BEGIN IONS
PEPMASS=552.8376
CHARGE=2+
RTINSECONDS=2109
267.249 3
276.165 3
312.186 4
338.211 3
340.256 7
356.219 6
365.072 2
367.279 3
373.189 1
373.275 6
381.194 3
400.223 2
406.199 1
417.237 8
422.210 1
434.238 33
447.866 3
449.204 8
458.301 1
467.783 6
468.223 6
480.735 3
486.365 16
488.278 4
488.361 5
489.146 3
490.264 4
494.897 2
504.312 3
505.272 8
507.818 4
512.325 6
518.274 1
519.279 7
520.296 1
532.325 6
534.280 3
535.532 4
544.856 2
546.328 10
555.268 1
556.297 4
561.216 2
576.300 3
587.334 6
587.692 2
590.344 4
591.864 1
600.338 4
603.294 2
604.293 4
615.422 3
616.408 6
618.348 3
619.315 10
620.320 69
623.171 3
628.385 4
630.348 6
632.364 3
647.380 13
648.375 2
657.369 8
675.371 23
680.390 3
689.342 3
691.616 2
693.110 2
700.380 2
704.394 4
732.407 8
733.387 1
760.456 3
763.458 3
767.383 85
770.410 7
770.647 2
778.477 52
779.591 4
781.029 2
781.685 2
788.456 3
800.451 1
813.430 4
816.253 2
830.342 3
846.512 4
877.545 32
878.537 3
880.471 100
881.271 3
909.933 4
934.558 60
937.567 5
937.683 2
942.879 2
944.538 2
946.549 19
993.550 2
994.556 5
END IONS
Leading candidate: (+57.02)-LGVYELLLK - fairly high
PTMs: carbamidomethylation on the N-terminus
Formula: C53H89N11O14
Monoisotopic mass: 1103.6590 Da
Error: +1.4 ppm
Bond coverage: 6 of 8
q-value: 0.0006
Protein match: Inter-alpha-trypsin inhibitor heavy chain H4 (ITIH4, Q14624)
Residues: 154-162
Interpreted peaks: 373.275 is y3 +LLK | 486.365 is y4 +L | 778.477 is y6 +YE | 877.545 is y7 +V | 934.558 is y8 +G | 467.783 is y8^2+ | 490.264 is b4 | 619.315 is b5 +E | 732.407 is b6 +L | 760.456 is y6-H2O | 704.394 is a6 | 356.219 is int(ELL) | 406.199 is int(YEL) | 449.204 is int(GVYE) | 519.279 is int(YELL)

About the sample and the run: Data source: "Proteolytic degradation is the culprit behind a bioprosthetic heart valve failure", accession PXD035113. The origin of the sample is Homo sapiens. Protease for the digest: trypsin. The data come from maXis.